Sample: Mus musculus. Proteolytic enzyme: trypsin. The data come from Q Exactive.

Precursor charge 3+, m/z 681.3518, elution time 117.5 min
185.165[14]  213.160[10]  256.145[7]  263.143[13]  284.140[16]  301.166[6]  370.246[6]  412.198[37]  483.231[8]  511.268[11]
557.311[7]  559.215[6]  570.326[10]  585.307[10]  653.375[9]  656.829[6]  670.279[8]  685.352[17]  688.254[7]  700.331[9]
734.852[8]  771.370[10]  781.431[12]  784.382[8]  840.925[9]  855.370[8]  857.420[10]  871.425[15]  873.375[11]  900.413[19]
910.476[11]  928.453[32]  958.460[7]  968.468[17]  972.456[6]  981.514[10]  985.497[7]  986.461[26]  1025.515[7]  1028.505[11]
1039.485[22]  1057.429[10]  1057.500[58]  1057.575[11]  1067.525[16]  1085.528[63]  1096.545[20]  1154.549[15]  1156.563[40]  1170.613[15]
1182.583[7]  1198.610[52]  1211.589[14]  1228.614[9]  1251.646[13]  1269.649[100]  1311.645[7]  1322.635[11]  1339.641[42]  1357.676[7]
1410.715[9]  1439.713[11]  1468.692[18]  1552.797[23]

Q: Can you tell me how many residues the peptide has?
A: Its length is 18 residues.

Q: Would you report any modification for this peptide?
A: No, none to report.

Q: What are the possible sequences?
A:
1) IVEGWDAEKGIAPWQVML: 99%

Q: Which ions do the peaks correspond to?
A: 1269.649: b12; 1085.528: b10; 1198.610: b11; 412.198: internal PWQ; 900.413: b8; 1067.525: b10-H2O; 1170.613: a11; 185.165: a2; 263.143: y2; 1251.646: b12-H2O; 1028.505: b9; 511.268: internal PWQV; 771.370: b7; 585.307: b5; 213.160: b2; 700.331: b6; 840.925: b15^2; 557.311: a5; 370.246: internal KGIA

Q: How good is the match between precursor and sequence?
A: The calculated m/z equals 681.3520; accordingly, the error equals -0.3 ppm.

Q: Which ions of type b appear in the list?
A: b2, b5, b6, b7, b8, b9, b10, b11, b12 and b15.